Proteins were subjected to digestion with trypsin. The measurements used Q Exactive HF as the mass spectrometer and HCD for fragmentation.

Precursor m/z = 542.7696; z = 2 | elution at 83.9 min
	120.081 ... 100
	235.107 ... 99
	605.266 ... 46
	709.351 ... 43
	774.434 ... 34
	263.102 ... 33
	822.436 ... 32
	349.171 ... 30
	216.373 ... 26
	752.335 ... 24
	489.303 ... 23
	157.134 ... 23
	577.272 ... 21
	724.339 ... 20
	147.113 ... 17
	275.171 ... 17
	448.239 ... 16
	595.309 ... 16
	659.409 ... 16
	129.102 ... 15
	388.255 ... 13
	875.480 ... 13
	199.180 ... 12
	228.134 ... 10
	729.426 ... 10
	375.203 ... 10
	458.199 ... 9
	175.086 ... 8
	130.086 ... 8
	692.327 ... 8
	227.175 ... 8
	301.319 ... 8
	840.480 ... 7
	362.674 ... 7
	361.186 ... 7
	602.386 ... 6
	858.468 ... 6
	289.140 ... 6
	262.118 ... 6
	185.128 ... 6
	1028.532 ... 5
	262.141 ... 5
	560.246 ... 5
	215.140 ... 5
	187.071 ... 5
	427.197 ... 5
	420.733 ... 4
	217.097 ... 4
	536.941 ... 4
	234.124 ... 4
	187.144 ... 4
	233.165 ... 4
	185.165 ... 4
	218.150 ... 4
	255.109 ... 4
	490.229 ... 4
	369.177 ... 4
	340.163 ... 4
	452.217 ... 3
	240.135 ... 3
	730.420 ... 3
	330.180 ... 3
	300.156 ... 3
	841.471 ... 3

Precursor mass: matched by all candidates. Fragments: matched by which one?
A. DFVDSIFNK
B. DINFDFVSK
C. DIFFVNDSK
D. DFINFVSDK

Best fit: D
The b and y ions that match come to 3 for A, 5 for B, 3 for C and 9 for D.

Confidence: high, 99%
Marked peaks: 120.081 is immonium F, 235.107 is a2, 709.351 is y6, 263.102 is b2, 822.436 is y7, 349.171 is y3, 147.113 is y1, 448.239 is y4, 595.309 is y5, 129.102 is y1-H2O, 228.134 is internal IN, 375.203 is internal FIN, 130.086 is y1-NH3, 692.327 is y6-NH3, 361.186 is internal NFV, 262.118 is internal NF, 262.141 is y2, 234.124 is internal NF-CO, 490.229 is b4